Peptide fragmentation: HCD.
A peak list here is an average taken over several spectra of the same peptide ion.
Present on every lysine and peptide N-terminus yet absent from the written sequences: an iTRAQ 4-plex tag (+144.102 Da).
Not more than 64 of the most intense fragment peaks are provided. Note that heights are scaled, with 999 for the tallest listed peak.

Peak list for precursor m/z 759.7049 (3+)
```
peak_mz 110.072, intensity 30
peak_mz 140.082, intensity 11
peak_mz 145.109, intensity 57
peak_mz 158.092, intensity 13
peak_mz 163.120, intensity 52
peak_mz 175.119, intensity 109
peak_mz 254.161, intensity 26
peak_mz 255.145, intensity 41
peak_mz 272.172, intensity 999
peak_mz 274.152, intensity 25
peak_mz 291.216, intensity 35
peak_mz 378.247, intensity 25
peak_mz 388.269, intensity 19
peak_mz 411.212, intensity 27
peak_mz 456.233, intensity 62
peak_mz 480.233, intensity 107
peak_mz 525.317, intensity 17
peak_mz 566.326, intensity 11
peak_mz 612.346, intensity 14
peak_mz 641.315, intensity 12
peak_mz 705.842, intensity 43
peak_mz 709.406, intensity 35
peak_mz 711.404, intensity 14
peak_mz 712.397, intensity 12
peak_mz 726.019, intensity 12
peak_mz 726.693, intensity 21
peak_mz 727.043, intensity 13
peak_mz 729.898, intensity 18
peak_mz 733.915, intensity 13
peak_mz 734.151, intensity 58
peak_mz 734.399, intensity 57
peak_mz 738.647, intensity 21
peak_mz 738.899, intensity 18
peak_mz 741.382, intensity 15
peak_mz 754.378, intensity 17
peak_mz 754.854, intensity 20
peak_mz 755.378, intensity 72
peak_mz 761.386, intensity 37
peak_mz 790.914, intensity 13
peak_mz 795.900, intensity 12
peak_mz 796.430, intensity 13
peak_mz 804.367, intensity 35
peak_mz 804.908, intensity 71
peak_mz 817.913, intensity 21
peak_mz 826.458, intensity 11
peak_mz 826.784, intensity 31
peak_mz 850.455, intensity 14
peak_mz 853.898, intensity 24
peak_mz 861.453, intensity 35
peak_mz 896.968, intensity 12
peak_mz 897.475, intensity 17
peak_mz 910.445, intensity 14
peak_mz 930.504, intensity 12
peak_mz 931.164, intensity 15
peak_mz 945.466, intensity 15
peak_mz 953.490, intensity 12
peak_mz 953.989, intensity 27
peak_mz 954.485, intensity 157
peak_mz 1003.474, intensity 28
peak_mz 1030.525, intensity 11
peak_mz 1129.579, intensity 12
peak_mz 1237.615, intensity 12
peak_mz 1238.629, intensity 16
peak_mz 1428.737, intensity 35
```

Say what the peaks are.
175.119 y1 +R; 272.172 y2 +P; 850.455 y14(2+); 274.152 b1 +E; 411.212 b2 +H; 804.367 b11(2+); 853.898 b12(2+) +V; 910.445 b13(2+) +I; 1003.474 b15(2+) +AD; 158.092 y1-NH3; 254.161 y2-H2O; 255.145 y2-NH3; 953.490 y16-H3PO4(2+); 480.233 b3-H3PO4; 641.315 b9-H3PO4(2+); 705.842 b10-H3PO4(2+); 755.378 b11-H3PO4(2+); 804.908 b12-H3PO4(2+); 861.453 b13-H3PO4(2+); 896.968 b14-H3PO4(2+); 954.485 b15-H3PO4(2+); 727.043 precursor-H3PO4(3+); 110.072 immonium H; 145.109 cleaved tag; 897.475 b14-H3PO4(2+) 13C

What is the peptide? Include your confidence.
1. EHS(ph)PSESEKEVVIADPR (95%)

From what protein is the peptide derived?
Transcriptional repressor NF-X1 (Nfx1, B1AY10), residues 145 to 161.